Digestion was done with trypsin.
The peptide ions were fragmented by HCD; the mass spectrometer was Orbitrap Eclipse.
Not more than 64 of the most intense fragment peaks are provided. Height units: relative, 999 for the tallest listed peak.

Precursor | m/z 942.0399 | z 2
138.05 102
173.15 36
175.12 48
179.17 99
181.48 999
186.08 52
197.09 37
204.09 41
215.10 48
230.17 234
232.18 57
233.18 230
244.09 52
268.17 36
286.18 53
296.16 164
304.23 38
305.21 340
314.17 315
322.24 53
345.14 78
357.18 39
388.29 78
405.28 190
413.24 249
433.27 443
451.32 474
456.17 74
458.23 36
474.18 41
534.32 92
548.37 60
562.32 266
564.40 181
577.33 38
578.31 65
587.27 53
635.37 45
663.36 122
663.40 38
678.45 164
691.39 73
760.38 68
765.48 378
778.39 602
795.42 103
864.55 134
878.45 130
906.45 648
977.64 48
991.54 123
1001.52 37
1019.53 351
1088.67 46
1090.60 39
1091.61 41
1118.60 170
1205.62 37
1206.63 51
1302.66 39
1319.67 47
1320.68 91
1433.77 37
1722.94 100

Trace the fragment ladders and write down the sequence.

The neutral mass of the precursor (m/z 942.0399, 2+) is 1882.065 Da.

y series, C-terminal end first, starting from the mass of water plus a proton (19.018):
y1 451.32: +432.30 = K(+304.21)
y2 564.40: +113.08 = L/I
y3 678.45: +114.05 = N
y4 765.48: +87.03 = S
y5 864.55: +99.07 = V
y6 977.64: +113.09 = L/I
Whole peptide (MH+) minus the last y ion: 905.43 = an unread stretch

The b ions, taken from the N-terminus, build up from a proton (1.007):
b1 433.27: +432.26 = Q with the terminal +304.21
b2 562.32: +129.05 = E
b3 663.36: +101.04 = T
b4 778.39: +115.03 = D
b5 906.45: +128.06 = Q
b6 1019.53: +113.08 = L/I
b7 1118.60: +99.07 = V
b8 1205.62: +87.02 = S
b9 1319.67: +114.05 = N
Last b ion to whole peptide (MH+, less water): 545.39 = a gap consistent with K(+304.21) + L/I

Peptide: [TMTpro]-QETDQLVSNLK[TMTpro] | calculated mass: 1882.066 Da. The ladders do not distinguish L from I.

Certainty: 99%
Annotation:
906.45 b5
778.39 b4
451.32 y1
433.27 b1
765.48 y4
1019.53 b6
305.21 whole tag
562.32 b2
405.28 a1
564.40 y2
1118.60 b7
678.45 y3
864.55 y5
878.45 a5
991.54 a6
663.36 b3
534.32 a2
345.14 internal-TDQ
760.38 b4-H2O
244.09 internal-DQ
1206.63 b8 isotope
977.64 y6
1319.67 b9
1088.67 y7-NH3
635.37 a3
474.18 internal-ETDQ
1091.61 a7 isotope
357.18 internal-DQL
1302.66 b9-NH3
1090.60 a7
1205.62 b8
1433.77 y10-NH3
1001.52 b6-H2O
458.23 internal-TDQL